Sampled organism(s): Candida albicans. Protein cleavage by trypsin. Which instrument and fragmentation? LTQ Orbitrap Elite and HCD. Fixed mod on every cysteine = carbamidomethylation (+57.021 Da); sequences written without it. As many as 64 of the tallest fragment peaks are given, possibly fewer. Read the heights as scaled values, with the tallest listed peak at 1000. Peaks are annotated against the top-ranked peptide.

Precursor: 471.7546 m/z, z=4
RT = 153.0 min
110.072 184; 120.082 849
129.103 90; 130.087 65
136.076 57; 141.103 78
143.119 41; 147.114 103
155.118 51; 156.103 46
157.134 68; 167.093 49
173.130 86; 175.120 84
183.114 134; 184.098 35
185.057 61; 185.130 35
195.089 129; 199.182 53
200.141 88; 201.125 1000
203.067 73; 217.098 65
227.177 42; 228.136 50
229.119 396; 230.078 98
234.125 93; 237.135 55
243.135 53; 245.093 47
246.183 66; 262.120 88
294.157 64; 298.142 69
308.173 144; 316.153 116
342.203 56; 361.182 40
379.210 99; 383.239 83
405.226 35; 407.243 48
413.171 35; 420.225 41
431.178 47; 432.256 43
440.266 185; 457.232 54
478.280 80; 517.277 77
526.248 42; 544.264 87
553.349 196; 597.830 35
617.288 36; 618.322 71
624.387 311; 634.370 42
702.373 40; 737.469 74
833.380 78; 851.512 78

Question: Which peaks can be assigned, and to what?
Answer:
m/z 147.114: y1+ +K
m/z 246.183: y2+ +V
m/z 383.239: y3+ +H
m/z 440.266: y4+ +G
m/z 553.349: y5+ +L
m/z 624.387: y6+ +A
m/z 737.469: y7+ +L
m/z 851.512: y8+ +N
m/z 229.119: b2+ +DL
m/z 342.203: b3+ +L
m/z 457.232: b4+ +D
m/z 544.264: b5+ +S
m/z 129.103: y1-H2O+
m/z 130.087: y1-NH3+
m/z 526.248: b5-H2O+
m/z 201.125: a2+
m/z 157.134: int(LA-CO)
m/z 167.093: int(GH-CO)
m/z 185.057: int(DS-H2O)
m/z 185.130: int(LA)
m/z 195.089: int(GH)
m/z 199.182: int(LL-CO)
m/z 200.141: int(NL-CO)
m/z 203.067: int(DS)
m/z 227.177: int(LL)
m/z 228.136: int(NL)
m/z 230.078: int(DN)
m/z 234.125: int(NF-CO)
m/z 237.135: int(HV)
m/z 262.120: int(NF)
m/z 294.157: int(GHV)
m/z 298.142: int(LDS-H2O)
m/z 308.173: int(LGH)
m/z 316.153: int(LDS)
m/z 379.210: int(ALGH)
m/z 407.243: int(LGHV)
m/z 431.178: int(DSLD)
m/z 110.072: imm H
m/z 120.082: imm F

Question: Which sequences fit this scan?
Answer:
* DLLDSLDNFNLALGHVK | 0.99

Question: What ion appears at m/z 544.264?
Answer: m/z 544.264 = b5+; the first 5 residues (DLLDS), charge 1+.

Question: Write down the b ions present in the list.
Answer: b2, b3, b4 and b5.